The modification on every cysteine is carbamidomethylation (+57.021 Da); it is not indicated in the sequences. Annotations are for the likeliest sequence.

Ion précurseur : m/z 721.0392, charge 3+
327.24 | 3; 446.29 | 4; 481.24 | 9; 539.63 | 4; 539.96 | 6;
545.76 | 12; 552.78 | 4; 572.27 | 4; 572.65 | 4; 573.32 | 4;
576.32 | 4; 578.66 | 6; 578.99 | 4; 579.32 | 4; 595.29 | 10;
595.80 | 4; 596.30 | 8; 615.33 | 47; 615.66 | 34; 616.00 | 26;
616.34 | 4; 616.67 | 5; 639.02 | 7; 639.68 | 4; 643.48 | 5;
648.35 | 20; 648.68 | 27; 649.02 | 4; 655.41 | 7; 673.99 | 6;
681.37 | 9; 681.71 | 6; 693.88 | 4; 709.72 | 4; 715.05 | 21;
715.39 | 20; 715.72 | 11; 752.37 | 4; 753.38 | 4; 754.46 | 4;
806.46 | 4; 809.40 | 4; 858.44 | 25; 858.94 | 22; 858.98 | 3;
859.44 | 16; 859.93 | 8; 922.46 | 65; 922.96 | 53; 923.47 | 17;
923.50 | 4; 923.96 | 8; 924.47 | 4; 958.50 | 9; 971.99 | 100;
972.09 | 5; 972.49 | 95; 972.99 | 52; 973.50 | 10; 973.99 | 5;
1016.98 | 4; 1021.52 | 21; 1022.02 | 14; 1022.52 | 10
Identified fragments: 971.99 (b(18)++), 922.46 (b(17)++), 615.66 (b(17)+++), 648.68 (b(18)+++), 715.39 (prec-H2O+++), 1022.02 (b(19)++ or y(19)-H2O++), 545.76 (y(5))
Rank 1: TSADRETAEEVSARIVQVVT [almost certain, 99%]
Chemical formula: C89H153N27O35; Precursor mass error: -3.0 ppm; Matched intensity: 29%; Backbone bonds with an ion: 3 of 19; Precursor neutral mass: 2160.096 Da; Termini: one end was not made by the enzyme; Order taken from the database: T1-I15, V16-Q17, V19-T20

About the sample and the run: The sample was sourced from Homo sapiens. Recorded for this sample: material: neural retina; clinical group: healthy (no visual impairment). Enzyme used for proteolysis: chymotrypsin. What were the spectra measured on? timsTOF Pro 2. Fragment masses are of low resolution, good to about 0.5 m/z.